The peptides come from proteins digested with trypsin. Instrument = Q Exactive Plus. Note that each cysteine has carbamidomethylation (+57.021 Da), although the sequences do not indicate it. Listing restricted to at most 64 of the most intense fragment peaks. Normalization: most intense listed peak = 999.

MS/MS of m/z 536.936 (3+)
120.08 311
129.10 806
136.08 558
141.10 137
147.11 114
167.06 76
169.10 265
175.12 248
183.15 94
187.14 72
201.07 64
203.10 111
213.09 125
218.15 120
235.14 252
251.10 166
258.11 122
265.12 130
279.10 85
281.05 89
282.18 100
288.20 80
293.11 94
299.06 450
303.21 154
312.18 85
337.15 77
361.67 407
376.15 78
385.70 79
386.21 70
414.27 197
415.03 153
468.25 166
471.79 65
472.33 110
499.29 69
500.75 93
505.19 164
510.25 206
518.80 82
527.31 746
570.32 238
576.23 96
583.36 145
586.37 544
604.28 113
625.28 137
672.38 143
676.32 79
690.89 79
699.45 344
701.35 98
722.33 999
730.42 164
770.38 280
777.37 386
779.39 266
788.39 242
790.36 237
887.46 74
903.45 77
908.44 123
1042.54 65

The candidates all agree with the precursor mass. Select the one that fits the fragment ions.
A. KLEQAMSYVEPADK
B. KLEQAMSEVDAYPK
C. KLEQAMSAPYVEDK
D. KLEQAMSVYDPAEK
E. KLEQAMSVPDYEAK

E fits best. Count the b and y ions that match: 6 for A, 6 for B, 6 for C, 9 for D and 11 for E.

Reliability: 99%
Fragment annotation: y1-H2O (129.10) | imm Y (136.08) | y1 (147.11) | y2 (218.15) | y6 2+ (361.67) | internal-PDY (376.15) | b7-H2O 2+ (385.70) | b4 (499.29) | internal-PDYE (505.19) | y4 (510.25) | b5 (570.32) | internal-PDYEA (576.23) | y5 (625.28) | y6 (722.33) | b7-H2O (770.38) | b7 (788.39) | b8 (887.46) | y8 (908.44)